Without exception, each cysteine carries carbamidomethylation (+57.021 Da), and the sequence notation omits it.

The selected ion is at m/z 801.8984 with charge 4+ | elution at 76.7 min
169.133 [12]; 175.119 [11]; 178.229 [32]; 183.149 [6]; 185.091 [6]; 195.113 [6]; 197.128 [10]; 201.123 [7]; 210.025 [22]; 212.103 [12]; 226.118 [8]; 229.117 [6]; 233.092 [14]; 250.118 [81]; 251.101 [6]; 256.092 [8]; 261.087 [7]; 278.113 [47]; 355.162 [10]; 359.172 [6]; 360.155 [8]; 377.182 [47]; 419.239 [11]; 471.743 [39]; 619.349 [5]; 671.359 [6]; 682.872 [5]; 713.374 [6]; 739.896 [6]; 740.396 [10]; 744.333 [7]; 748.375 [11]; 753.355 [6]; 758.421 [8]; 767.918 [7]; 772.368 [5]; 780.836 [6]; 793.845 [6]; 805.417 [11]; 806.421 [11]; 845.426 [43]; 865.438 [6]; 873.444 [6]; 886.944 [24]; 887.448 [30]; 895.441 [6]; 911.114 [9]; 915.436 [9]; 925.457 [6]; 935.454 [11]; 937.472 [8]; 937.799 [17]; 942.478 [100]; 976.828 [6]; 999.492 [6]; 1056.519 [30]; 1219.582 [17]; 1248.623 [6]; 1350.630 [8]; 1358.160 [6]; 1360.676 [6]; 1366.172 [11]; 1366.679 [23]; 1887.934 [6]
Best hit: NYVPPSFQRPLKGQQNMYNPPSNQPFR
Conf.: 0.90
Calculated mass: 3203.5723 Da; Share of listed intensity explained: 62%; Cleavages seen: 11 of 26; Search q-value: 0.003; Stretches of unproven order: N1-Y2, P5-N16, S22-Q24, P25-F26
Interpreted peaks: 169.133 -> internal-VP-CO, 175.119 -> y1, 185.091 -> internal-PS, 195.113 -> internal-PP, 197.128 -> internal-VP, 212.103 -> internal-NP, 226.118 -> internal-QP, 250.118 -> a2, 261.087 -> b2-NH3, 278.113 -> b2, 359.172 -> b3-H2O, 360.155 -> b3-NH3, 377.182 -> b3, 419.239 -> y3, 471.743 -> y8++, 713.374 -> internal-PPSFQR, 748.375 -> y6, 845.426 -> y7, 911.114 -> y23+++, 915.436 -> b8-H2O, 925.457 -> y8-NH3, 942.478 -> y8, 1056.519 -> y9, 1219.582 -> y10, 1350.630 -> y11, 1366.172 -> y23++, 1366.679 -> y23++ iso1

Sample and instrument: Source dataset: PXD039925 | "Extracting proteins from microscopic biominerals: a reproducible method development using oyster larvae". Species sampled: Magallana hongkongensis. Sample details: material: larval shell; time: larva. The digesting enzyme was trypsin. Instrument: Orbitrap Fusion Lumos, HCD.